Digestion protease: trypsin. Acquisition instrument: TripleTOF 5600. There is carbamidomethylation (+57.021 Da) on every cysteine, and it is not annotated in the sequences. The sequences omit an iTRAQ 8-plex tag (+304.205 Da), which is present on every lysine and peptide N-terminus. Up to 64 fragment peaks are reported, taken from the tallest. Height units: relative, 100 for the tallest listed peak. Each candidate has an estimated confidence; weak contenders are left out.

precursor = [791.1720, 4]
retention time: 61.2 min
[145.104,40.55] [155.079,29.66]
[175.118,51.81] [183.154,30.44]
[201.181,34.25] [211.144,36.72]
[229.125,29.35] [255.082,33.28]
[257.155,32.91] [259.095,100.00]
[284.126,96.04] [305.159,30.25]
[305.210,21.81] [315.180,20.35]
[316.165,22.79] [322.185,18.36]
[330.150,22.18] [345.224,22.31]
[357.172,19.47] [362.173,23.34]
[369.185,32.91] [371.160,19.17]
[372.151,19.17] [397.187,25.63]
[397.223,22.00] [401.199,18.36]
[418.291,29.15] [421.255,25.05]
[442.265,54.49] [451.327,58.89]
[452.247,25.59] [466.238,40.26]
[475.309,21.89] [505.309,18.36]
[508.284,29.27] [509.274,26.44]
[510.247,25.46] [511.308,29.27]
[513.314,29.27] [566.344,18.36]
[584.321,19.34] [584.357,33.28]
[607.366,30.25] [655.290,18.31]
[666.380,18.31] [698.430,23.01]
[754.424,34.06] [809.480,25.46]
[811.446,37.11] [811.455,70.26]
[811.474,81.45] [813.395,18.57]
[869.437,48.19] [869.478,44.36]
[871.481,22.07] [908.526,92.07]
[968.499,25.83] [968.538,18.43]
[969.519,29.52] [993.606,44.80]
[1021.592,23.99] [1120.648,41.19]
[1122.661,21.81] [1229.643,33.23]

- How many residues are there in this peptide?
  Its length is 26 residues.

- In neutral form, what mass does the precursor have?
  3160.659 Da, i.e. (m/z − 1.00728) × 4.

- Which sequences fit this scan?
  - HAAINPLVPGEISSLENFVDFVSVFR | 0.99

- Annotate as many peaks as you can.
  175.118 y1; 322.185 y2; 421.255 y3; 508.284 y4; 607.366 y5; 754.424 y6; 869.437 y7; 968.538 y8; 1229.643 y10; 442.265 b1; 513.314 b2; 257.155 b2++; 584.357 b3; 811.474 b5; 908.526 b6; 1021.592 b7; 511.308 b7++; 305.159 y2-NH3; 566.344 b3-H2O; 284.126 int(PGE); 362.173 int(FVD); 305.210 cleaved tag

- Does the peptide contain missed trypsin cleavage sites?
  No.

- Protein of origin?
  PWWP domain-containing protein (Ahy_A06g029959, A0A445CUP9), residues 646 to 671 (not unique: other genes encoding it, 1).

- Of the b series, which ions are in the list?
  b1, b2, b3, b5, b6 and b7.

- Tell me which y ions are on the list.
  y1, y2, y3, y4, y5, y6, y7, y8 and y10.